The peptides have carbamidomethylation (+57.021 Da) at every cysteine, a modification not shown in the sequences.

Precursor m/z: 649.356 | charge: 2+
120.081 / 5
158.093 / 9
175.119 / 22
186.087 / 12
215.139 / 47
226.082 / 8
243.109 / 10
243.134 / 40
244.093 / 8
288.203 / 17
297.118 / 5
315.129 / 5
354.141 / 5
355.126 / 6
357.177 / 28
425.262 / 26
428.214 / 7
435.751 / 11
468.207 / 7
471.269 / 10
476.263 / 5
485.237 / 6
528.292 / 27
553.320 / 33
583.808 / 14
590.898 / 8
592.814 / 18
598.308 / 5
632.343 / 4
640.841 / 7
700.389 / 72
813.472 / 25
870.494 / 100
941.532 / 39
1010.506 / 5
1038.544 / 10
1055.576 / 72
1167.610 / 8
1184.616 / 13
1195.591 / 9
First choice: IQ(deam)NAGLFQHLR
Estimated confidence: high
Mods: deamidation on Q2
Calculated monoisotopic mass: 1296.6939 Da
Share of listed intensity explained: 90%
Backbone bonds with an ion: 10 of 10
Source protein: Zinc finger and SCAN domain-containing protein 31 (ZSCAN31, Q96LW9)
Residues: 361-371
Organism: Homo sapiens
Neutral mass: 1296.697 Da
Residues whose order the peaks leave open: none
Assignments: 870.494: y7+ | 700.389: y5+ | 1055.576: y9+ | 215.139: a2+ | 243.134: b2+ | 941.532: y8+ | 553.320: y4+ | 357.177: b3+ | 528.292: y9++ | 425.262: y3+ | 813.472: y6+ | 175.119: y1+ | 592.814: y10++ | 288.203: y2+ | 1184.616: y10+ | 186.087: int. NA | 435.751: y7++ | 243.109: int. NAG | 471.269: y8++ | 1038.544: y9-NH3+ | 158.093: y1-NH3+ | 244.093: int. Q(deam)N | 428.214: b4+ | 468.207: b5-NH3+ | 640.841: parent-NH3++ | 485.237: b5+ | 120.081: imm(F) | 315.129: int. Q(deam)NA | 1010.506: b9+

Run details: In terms of species, the sample is from Homo sapiens. The technique used to fragment the peptides was HCD.